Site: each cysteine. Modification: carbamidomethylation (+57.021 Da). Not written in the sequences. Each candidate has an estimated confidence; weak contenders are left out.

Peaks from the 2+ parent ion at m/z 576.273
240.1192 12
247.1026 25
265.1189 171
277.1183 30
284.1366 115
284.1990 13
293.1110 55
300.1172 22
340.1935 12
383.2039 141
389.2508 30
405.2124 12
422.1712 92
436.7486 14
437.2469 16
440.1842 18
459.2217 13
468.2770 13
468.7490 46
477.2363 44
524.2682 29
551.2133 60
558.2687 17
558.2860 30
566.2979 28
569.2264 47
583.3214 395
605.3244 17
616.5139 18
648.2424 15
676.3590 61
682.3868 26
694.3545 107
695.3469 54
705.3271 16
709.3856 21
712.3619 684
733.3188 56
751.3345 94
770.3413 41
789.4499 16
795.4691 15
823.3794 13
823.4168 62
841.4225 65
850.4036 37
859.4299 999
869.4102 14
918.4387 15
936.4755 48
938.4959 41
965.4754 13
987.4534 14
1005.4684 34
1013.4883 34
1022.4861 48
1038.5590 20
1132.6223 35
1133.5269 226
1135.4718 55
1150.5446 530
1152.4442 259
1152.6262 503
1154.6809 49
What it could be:
* EYFEK(lac)VHQ, 0.90
PTMs: lactylation on K5; Matched intensity: 57%; Order not shown by the fragments: none
Fragment matches: a2 (265.12) | internal FE (277.12) | y2 (284.14) | b2 (293.11) | y3 (383.20) | b3-H2O (422.17) | b3 (440.18) | internal FEK(lac)-H2O (459.22) | internal FEK(lac) (477.24) | b4-H2O (551.21) | y4-NH3 (566.30) | b4 (569.23) | y4 (583.32) | y5-H2O (694.35) | y5-NH3 (695.35) | y5 (712.36) | b5-H2O (751.33) | y6-H2O (841.42) | b6-H2O (850.40) | y6 (859.43) | b7-H2O (987.45) | b7 (1005.47) | y7 (1022.49)

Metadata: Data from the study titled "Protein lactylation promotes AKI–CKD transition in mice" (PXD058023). In terms of species, the sample is from Mus musculus. Sample conditions: material: kidney. Digestion was done with trypsin. MS/MS acquired on timsTOF Pro. Fragment m/z values are singly charged equivalents where a charge could be assigned, and as recorded otherwise.